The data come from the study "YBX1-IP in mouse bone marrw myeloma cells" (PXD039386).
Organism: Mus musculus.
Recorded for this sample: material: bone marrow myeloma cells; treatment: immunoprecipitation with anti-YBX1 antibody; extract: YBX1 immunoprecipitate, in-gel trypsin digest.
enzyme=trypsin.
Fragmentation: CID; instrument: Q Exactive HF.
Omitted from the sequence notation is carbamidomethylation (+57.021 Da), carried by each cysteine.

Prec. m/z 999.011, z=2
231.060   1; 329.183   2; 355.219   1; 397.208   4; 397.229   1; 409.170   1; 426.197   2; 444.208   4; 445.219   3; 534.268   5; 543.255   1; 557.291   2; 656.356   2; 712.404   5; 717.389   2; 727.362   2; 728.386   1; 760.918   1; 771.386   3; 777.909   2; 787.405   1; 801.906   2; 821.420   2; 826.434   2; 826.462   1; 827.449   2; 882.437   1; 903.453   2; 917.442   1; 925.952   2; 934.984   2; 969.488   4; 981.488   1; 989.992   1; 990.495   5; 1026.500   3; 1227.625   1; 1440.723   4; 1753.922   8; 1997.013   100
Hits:
- GADLSLVDSLGHNALHYSK: 99%
Mods: none | Monoisotopic mass: 1996.0014 Da | Backbone bonds with an ion: 12 of 18 | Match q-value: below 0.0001 | Source protein: Ankycorbin (Rai14, Q9EP71) | Protein positions: 208-226 | Residues the ladder does not order: G1-A2, L4-S5, S9-L10, H12-L15
Fragment assignments: 1997.01 = precursor | 1753.92 = y16 | 990.50 = precursor-NH3(2+) | 534.27 = y4 | 969.49 = y8 | 444.21 = b5 | 397.21 = y3 | 1440.72 = y13 | 771.39 = b8 | 1026.50 = y9 | 426.20 = b5-H2O | 557.29 = b6 | 925.95 = b18(2+) | 656.36 = b7 | 934.98 = y17(2+) | 989.99 = precursor-H2O(2+) | 917.44 = b18-NH3(2+) | 882.44 = b17(2+)